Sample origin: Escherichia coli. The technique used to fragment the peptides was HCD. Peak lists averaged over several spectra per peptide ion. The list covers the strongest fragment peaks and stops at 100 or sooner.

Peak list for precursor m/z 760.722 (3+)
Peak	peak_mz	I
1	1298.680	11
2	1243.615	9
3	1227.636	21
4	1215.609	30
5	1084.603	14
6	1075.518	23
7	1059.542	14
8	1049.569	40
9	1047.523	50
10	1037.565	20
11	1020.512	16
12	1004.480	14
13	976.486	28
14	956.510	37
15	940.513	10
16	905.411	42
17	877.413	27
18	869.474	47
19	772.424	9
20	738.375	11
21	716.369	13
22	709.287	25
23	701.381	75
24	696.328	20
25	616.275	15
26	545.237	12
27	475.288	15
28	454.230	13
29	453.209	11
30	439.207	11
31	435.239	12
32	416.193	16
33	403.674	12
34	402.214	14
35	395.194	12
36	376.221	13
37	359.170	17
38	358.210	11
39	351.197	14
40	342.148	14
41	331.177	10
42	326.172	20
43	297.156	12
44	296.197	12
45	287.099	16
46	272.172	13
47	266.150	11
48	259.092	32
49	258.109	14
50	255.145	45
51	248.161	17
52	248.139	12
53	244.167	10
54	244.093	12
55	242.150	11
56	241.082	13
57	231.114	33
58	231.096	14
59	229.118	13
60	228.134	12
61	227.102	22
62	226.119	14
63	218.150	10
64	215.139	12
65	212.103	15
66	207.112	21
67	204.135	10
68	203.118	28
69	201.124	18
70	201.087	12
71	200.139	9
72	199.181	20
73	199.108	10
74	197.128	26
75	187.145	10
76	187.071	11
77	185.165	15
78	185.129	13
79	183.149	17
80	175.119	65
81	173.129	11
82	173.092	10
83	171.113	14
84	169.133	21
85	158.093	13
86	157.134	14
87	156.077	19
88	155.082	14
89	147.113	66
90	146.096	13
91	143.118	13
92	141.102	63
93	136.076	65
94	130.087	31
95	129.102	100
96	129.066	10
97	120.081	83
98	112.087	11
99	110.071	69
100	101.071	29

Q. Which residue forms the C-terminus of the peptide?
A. Lysine, i.e. K.

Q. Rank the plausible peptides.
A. F(+47.98)GQGEAAPVVAPAPAPAPEVQTK
Probability correct: 0.99
Other contenders: none

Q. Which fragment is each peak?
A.
147.113: y1 +K
248.161: y2 +T
376.221: y3 +Q
475.288: y4 +V
701.381: y6 +PE
351.197: y6(2+)
772.424: y7 +A
869.474: y8 +P
435.239: y8(2+)
940.513: y9 +A
1037.565: y10 +P
709.287: b7
905.411: b9 +PV
1004.480: b10 +V
1075.518: b11 +A
1243.615: b13 +PA
129.102: y1-H2O
130.087: y1-NH3
358.210: y3-H2O
877.413: a9
976.486: a10
1047.523: a11
1215.609: a13
258.109: int GEA
266.150: int PAP
296.197: int PVV
326.172: int PEV
395.194: int PAPE
454.230: int PEVQ
101.071: imm Q
120.081: imm F

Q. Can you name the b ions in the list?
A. b7, b9, b10, b11 and b13.

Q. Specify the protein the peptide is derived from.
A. Outer membrane protein A (ompA, P0A910), residues 191 to 213.

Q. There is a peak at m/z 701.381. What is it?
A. m/z 701.381: y6, the last 6 residues (PEVQTK), charge 1+.

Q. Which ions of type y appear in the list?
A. y1, y2, y3, y4, y6, y7, y8, y9 and y10.